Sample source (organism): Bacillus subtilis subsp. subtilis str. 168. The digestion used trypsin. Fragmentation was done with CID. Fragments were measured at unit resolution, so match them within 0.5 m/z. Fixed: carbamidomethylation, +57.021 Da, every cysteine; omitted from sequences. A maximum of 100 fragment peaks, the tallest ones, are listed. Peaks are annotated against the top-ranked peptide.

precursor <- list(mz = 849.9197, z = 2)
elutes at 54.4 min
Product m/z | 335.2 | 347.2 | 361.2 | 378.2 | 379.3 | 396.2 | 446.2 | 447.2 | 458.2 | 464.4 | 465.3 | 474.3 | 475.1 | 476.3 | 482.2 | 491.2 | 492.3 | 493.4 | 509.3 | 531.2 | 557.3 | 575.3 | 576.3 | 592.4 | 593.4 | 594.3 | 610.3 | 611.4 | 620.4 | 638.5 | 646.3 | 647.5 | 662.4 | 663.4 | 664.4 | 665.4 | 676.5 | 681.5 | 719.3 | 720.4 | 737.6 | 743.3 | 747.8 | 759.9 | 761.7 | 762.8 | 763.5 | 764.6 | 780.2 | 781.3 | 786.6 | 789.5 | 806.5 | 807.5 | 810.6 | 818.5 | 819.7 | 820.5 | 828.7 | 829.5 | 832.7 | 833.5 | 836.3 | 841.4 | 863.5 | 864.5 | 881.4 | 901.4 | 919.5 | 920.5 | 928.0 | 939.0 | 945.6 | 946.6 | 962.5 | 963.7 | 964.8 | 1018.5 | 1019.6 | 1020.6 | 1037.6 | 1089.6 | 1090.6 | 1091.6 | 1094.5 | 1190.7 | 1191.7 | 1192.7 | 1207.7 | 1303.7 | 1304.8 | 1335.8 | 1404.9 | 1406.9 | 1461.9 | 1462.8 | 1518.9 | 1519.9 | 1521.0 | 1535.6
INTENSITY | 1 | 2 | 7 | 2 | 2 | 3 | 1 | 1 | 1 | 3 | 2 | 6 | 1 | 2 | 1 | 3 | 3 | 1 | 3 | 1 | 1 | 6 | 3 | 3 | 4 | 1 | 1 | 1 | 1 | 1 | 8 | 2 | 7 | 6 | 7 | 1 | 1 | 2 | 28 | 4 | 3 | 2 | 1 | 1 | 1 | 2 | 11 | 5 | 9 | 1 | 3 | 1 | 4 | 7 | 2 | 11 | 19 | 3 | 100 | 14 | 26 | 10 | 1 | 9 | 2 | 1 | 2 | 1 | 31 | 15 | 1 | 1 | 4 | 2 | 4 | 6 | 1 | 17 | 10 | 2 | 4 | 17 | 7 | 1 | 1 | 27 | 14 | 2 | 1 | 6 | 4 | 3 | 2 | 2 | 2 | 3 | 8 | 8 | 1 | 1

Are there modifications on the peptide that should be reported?
Yes (carbamylation on the N-terminus).

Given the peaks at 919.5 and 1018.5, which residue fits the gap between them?
It works out to 99.0, which fits valine (V) (residue mass 99.1).

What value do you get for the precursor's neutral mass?
The expression (m/z − 1.00728) × 2 evaluates to 1697.825 Da.

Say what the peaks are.
347.2 = y3, 378.2 = b4-H2O, 396.2 = b4, 476.3 = y4, 509.3 = b5, 592.4 = b6-H2O, 662.4 = y6, 664.4 = b7-NH3, 665.4 = b7-NH3 isotope, 681.5 = b7, 719.3 = y7, 720.4 = y7 isotope, 763.5 = b8-NH3, 764.6 = b8-NH3 isotope, 818.5 = y8, 863.5 = b9-H2O, 864.5 = b9-H2O isotope, 881.4 = b9, 919.5 = y9, 920.5 = y9 isotope, 962.5 = b10-H2O, 1018.5 = y10, 1019.6 = y10 isotope, 1037.6 = b11, 1089.6 = y11, 1090.6 = y11 isotope, 1190.7 = y12, 1191.7 = y12 isotope, 1303.7 = y13, 1304.8 = y13 isotope, 1518.9 = y16, 1519.9 = y16 isotope

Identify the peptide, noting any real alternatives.
(+43.01)-HGGTITAVTVGGEEAEK (confidence 85%); else anything else (confidence 15%)

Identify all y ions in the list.
y3, y4, y6, y7, y8, y9, y10, y11, y12, y13 and y16.

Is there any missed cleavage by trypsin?
Count: 0.

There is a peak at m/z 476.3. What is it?
The ion y4 accounts for m/z 476.3: the last 4 residues (EAEK), charge 1+.

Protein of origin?
Electron transfer flavoprotein subunit beta (etfB, P94550), residues 51 to 67.